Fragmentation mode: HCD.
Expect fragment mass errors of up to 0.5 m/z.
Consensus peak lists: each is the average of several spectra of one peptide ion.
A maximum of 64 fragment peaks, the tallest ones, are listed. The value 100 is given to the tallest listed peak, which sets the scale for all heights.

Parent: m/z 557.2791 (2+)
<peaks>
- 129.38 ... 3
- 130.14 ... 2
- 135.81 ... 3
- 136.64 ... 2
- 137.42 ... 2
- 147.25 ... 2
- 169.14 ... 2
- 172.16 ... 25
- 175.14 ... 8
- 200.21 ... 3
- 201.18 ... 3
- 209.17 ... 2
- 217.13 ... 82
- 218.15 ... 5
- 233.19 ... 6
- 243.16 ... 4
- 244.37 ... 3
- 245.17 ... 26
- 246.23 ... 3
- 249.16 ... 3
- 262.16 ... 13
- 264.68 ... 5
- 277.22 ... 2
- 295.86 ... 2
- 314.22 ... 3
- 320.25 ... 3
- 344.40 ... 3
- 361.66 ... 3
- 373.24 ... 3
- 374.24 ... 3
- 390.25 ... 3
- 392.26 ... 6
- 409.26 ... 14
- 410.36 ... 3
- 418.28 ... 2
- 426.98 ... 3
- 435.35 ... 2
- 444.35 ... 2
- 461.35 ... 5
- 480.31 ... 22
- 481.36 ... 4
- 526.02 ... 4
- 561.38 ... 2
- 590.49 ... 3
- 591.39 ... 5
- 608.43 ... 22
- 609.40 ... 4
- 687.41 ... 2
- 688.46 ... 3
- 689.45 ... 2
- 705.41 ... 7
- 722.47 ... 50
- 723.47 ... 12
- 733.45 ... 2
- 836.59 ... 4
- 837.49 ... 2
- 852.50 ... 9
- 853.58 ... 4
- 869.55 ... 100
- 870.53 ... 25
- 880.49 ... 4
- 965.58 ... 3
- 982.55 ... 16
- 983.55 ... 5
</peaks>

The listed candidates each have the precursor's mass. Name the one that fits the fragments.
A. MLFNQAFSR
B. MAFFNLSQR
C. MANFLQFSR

A - MLFNQAFSR.

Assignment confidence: 0.99
Peak identities:
869.55	y7
217.13	a2
722.47	y6
245.17	b2
870.53	y7 iso1
480.31	y4
608.43	y5
982.55	y8
409.26	y3
262.16	y2
723.47	y6 iso1
852.50	b7
175.14	y1
591.39	y5-NH3
983.55	y8 iso1
481.36	y4 iso1
609.40	y5 iso1
853.58	b7 iso1
688.46	b6-NH3
965.58	y8-NH3
410.36	y3 iso1
687.41	b6-H2O